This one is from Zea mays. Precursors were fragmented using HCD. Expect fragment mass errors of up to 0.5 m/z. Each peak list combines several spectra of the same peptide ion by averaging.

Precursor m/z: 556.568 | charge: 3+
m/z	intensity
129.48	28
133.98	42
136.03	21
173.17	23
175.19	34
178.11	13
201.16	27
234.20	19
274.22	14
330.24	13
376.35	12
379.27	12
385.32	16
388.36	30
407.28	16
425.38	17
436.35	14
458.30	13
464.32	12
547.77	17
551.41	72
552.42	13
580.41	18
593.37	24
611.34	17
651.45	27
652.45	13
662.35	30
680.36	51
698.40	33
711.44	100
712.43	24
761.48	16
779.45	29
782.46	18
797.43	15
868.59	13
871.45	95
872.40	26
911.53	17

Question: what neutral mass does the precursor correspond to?
First m/z − 1.00728, then × 3: 1666.682 Da.

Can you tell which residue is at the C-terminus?
Arginine (R)

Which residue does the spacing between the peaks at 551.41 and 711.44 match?
A gap of 160.03 fits cysteine (C) with carbamidomethylation, residue mass 160.03.

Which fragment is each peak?
175.19 y1 +R; 274.22 y2 +V; 388.36 y3 +N; 551.41 y4 +Y; 711.44 y5 +C[Carbamidomethyl]; 871.45 y6 +C[Carbamidomethyl]; 436.35 y6^2; 425.38 b4; 611.34 b6 +GE; 698.40 b7 +S; 797.43 b8 +V; 407.28 b4-H2O; 464.32 b5-H2O; 593.37 b6-H2O; 680.36 b7-H2O; 779.45 b8-H2O; 552.42 y4 isotope; 712.43 y5 isotope; 872.40 y6 isotope

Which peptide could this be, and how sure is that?
1) ESAHGESVC[Carbamidomethyl]C[Carbamidomethyl]YNVR (confidence 99%)

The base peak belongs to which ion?
The peak at m/z 711.44 is the ion y5, which here means the last 5 residues (CYNVR), charge 1+.

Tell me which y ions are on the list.
y1, y2, y3, y4, y5 and y6.

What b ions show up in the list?
b4, b6, b7 and b8.

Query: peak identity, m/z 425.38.
m/z 425.38, ion b4, the first 4 residues (ESAH), charge 1+.